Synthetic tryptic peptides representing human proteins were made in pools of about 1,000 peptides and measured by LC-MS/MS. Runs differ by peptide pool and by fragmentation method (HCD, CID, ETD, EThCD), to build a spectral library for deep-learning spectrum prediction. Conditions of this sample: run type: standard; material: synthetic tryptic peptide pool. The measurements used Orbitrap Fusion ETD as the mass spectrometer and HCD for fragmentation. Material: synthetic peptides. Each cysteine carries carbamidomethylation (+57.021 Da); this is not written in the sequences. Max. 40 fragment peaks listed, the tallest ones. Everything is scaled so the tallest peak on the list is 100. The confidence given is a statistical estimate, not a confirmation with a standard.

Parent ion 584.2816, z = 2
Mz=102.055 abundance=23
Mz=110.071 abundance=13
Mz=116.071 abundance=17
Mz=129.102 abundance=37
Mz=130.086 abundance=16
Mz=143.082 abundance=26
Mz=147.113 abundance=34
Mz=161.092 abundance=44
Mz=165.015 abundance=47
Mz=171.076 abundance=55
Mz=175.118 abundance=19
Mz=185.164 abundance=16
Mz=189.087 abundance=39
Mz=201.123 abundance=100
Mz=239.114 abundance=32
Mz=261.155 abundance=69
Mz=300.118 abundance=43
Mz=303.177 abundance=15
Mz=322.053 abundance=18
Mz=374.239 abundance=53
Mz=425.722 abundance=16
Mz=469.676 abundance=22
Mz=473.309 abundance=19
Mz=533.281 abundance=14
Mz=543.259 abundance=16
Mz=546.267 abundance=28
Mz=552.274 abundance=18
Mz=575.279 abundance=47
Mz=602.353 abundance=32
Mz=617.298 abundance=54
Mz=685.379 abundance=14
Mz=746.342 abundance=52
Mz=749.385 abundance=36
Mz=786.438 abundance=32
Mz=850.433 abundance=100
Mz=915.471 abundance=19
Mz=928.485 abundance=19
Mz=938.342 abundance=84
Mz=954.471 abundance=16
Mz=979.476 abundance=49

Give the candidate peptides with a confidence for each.
* STETM[+15.9949]EVINK (high, 99%)

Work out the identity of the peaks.
- imm(E), 102.055
- y1-H2O, 129.102
- y1-NH3, 130.086
- y1, 147.113
- a2, 161.092
- b2-H2O, 171.076
- b2, 189.087
- y2, 261.155
- b3-H2O, 300.118
- y3, 374.239
- y7^2+, 425.722
- y4, 473.309
- prec-CH4SO^2+, 552.274
- prec-H2O^2+, 575.279
- y5, 602.353
- y6-CH4SO, 685.379
- y6, 749.385
- y7-CH4SO, 786.438
- y7, 850.433
- y8-CH4SO, 915.471
- y8, 979.476

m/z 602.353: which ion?
m/z 602.353, ion y5, the last 5 residues (EVINK), charge 1+.

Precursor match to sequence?
By calculation the m/z is 584.2817, which means an error of -0.2 ppm.

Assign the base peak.
m/z 850.433: y7, the last 7 residues (TMEVINK), charge 1+.

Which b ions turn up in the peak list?
b2.